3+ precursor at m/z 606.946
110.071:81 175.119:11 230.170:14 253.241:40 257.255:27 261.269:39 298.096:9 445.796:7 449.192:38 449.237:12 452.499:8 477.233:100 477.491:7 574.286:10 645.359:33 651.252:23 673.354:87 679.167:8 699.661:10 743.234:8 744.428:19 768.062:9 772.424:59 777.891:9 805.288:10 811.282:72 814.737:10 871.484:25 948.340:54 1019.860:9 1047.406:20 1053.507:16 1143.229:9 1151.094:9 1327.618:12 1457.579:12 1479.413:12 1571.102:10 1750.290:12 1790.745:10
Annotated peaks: 175.119 y1 +R | 449.192 y4 +GC[+57.0215]G | 651.252 y6 +SD | 811.282 y7 +C[+57.0215] | 948.340 y8 +H | 1047.406 y9 +V | 477.233 b2 +[+229.1629]-SC[+57.0215] | 574.286 b3 +P | 673.354 b4 +V | 772.424 b5 +V | 871.484 b6 +V | 449.237 a2 | 645.359 a4 | 744.428 a5 | 298.096 int. HC[+57.0215] | 110.071 imm(H) | 230.170 intact tag
Matches:
- [+229.1629]-SC[+57.0215]PVVVHC[+57.0215]SDGC[+57.0215]GR, probability 0.99
Modifications: a TMT 6/10/11-plex tag on the N-terminus, carbamidomethylation on C2, carbamidomethylation on C8 and carbamidomethylation on C12

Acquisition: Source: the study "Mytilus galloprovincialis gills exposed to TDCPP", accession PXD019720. Organism of origin: Mytilus galloprovincialis. The sample: run type: fraction series; material: gills; mixed conditions: control, solvent control (acetone) and TDCPP 10 µg/L at 7 and 28 days; extract: high pH reversed-phase peptide fraction; fraction: fraction 6. Enzyme used for proteolysis: trypsin. Instrument for these spectra: LTQ Orbitrap Elite.